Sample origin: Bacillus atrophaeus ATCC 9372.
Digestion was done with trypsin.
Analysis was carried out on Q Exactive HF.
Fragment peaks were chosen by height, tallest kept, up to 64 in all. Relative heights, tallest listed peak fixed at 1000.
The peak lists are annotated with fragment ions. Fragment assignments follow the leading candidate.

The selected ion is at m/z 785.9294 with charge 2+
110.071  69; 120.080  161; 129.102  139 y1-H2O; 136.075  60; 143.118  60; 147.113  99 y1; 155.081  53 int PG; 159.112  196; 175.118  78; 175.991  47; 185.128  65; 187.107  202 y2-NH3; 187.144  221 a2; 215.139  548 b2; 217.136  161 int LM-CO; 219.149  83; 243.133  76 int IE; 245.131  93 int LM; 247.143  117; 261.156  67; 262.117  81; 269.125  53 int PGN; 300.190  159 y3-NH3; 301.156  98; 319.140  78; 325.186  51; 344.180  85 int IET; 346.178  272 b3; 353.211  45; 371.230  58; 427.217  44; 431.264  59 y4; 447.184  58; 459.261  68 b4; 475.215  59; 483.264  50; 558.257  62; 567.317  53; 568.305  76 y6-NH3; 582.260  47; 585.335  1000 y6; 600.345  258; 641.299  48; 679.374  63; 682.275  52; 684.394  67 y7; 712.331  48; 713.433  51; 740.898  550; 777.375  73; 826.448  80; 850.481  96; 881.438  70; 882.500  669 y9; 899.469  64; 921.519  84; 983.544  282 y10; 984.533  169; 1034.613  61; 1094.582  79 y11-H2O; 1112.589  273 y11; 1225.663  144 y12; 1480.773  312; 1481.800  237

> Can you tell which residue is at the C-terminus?
Lysine, written K.

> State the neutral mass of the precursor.
It comes to 1569.844 Da, via (m/z − 1.00728) × 2.

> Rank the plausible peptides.
* TLMIETPTVPGNLGK (0.99)
Looks chimeric with: SVLAANFGIPGYELAHIPAKER, charge 3, m/z 785.09; its peaks: y1 175.118, b4 371.230, y5 600.345, y7 850.481, y8 921.519, y9 1034.613